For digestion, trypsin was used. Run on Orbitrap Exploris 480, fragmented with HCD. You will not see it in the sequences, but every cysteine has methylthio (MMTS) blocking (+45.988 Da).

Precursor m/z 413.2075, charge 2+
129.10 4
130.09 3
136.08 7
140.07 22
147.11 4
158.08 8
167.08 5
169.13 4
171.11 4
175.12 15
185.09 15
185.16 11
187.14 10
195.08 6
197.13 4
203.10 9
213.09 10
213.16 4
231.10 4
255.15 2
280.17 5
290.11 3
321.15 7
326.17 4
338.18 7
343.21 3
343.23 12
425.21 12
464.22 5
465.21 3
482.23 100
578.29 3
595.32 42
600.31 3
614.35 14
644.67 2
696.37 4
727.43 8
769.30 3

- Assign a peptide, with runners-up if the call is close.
    ETLGSYR	very high, 99%

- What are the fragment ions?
  175.12 = y1+, 338.18 = y2+, 425.21 = y3+, 482.23 = y4+, 595.32 = y5+, 696.37 = y6+, 231.10 = b2+, 321.15 = y2-NH3+, 464.22 = y4-H2O+, 465.21 = y4-NH3+, 578.29 = y5-NH3+, 213.09 = b2-H2O+, 326.17 = b3-H2O+, 203.10 = a2+, 171.11 = int LG, 136.08 = imm(Y)

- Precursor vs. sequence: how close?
  That is an error of -2.9 ppm, since the calculated m/z is 413.2087.

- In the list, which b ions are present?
  b2.

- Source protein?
  PH domain-containing protein (AXG93_2528s1070, A0A176WR14), residues 439 to 445; it is shared, with other genes numbering 1.